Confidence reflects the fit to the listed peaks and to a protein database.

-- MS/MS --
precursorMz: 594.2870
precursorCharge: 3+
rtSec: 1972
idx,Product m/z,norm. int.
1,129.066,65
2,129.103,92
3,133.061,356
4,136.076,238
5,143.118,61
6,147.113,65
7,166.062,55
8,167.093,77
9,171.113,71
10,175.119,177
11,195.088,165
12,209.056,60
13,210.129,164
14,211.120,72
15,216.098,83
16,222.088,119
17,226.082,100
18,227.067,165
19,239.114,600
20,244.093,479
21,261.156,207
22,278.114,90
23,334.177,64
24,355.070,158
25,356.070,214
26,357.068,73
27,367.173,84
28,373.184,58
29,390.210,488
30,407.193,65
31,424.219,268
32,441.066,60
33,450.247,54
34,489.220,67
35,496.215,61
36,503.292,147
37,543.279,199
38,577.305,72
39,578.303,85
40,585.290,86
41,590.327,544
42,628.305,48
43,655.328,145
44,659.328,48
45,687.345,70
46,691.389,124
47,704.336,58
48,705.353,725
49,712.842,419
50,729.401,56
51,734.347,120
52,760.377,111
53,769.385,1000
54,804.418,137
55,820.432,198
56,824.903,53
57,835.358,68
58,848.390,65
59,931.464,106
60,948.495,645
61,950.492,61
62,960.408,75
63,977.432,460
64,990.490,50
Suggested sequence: DQLDRYGEVDSISQR
Assignment confidence: very strong
Alternative assignments: none close
Modifications: none | Elemental formula: C73H117N23O29 | Calculated mass: 1779.8388 Da | Precursor error: +0.2 ppm | Explained intensity: 52% | Cleavages seen: 12 of 14 | Measured neutral mass: 1779.839 Da | Order taken from the database: D1-Q2, S13-Q14
What each peak is: 769.385 (y13++), 705.353 (y6), 590.327 (y5), 390.210 (y3), 244.093 (b2), 977.432 (b8), 712.842 (y12++), 136.076 (immonium Y), 175.119 (y1), 227.067 (b2-NH3), 503.292 (y4), 655.328 (y11++), 804.418 (y7), 760.377 (y13-H2O++), 226.082 (b2-H2O), 216.098 (a2), 960.408 (b8-NH3), 687.345 (y6-H2O), 489.220 (b8++), 848.390 (b7), 373.184 (y3-NH3), 824.903 (y14-NH3++), 990.490 (y9), 628.305 (b5)

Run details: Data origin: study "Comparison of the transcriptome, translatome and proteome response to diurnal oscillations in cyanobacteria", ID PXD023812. Species of origin: Synechocystis sp. PCC 6803 substr. GT-I. Protein digestion was performed with trypsin. Which instrument and fragmentation? Q Exactive HF and HCD.